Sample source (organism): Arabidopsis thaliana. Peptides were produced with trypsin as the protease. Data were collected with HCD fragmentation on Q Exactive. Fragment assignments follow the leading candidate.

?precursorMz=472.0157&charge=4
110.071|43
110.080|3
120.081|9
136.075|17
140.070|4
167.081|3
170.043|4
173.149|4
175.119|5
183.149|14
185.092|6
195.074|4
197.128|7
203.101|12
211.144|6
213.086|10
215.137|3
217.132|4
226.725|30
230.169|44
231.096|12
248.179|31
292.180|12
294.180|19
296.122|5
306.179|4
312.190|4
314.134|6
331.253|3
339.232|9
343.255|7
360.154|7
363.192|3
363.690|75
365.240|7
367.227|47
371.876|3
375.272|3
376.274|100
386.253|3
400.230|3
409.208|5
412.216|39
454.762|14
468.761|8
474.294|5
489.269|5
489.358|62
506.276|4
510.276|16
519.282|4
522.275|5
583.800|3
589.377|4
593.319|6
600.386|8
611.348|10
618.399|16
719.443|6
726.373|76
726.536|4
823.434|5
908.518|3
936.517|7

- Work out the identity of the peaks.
  376.274	y1 +K[+229.1629]
489.358	y2 +L
618.399	y3 +E
719.443	y4 +T
367.227	b1 +[+229.1629]-H
611.348	b3 +PF
306.179	b3 2+
726.373	b4 +D
363.690	b4 2+
412.216	b5 2+ +P
936.517	b6 +L
468.761	b6 2+
519.282	b7 2+ +T
583.800	b8 2+ +E
600.386	y3-H2O
510.276	b7-H2O 2+
339.232	a1
908.518	a6
183.149	internal-PL-CO
185.092	internal-DP-CO
197.128	internal-LT-H2O
203.101	internal-TE-CO
211.144	internal-PL
213.086	internal-DP
215.137	internal-LT
231.096	internal-TE
294.180	internal-PLT-H2O
312.190	internal-PLT
360.154	internal-PFD
110.071	imm H
120.081	imm F
230.169	intact tag

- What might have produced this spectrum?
  [+229.1629]-HPFDPLTETELK[+229.1629] (99%)